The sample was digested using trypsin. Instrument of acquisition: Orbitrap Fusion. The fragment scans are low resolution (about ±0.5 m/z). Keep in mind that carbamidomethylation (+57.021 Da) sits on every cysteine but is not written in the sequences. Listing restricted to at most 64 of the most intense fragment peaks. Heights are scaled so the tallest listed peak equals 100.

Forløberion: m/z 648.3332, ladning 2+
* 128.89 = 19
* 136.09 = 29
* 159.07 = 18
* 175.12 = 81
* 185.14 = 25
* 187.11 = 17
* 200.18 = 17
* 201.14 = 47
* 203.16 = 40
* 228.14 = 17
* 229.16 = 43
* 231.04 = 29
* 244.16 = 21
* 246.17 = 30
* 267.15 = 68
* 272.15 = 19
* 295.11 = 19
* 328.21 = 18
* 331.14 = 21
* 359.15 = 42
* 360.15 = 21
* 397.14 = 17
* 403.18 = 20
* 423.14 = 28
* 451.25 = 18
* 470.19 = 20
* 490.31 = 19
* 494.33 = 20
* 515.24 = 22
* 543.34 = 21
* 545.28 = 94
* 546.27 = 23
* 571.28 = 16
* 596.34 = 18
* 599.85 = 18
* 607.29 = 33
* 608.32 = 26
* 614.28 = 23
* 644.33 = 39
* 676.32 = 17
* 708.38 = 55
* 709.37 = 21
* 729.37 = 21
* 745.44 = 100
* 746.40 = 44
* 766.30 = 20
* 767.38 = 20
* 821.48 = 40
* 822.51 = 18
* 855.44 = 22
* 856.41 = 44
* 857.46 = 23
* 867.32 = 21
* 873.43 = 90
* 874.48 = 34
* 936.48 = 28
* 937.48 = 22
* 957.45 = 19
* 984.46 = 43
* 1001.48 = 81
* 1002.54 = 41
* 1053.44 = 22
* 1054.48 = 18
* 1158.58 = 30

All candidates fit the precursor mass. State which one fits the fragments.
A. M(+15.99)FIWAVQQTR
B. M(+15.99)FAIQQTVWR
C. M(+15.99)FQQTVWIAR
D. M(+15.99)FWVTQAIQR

Final answer: C, M(+15.99)FQQTVWIAR. b and y ions matched in the spectrum: 3 for A, 4 for B, 11 for C and 4 for D.

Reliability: 99%
Labelled peaks: 159.07 = immonium W, 175.12 = y1, 228.14 = y2-18, 246.17 = y2, 267.15 = a2, 295.11 = b2, 359.15 = y3, 423.14 = b3, 545.28 = y4, 546.27 = y4 iso1, 644.33 = y5, 745.44 = y6, 746.40 = y6 iso1, 855.44 = y7-18, 873.43 = y7, 874.48 = y7 iso1, 1001.48 = y8, 1002.54 = y8 iso1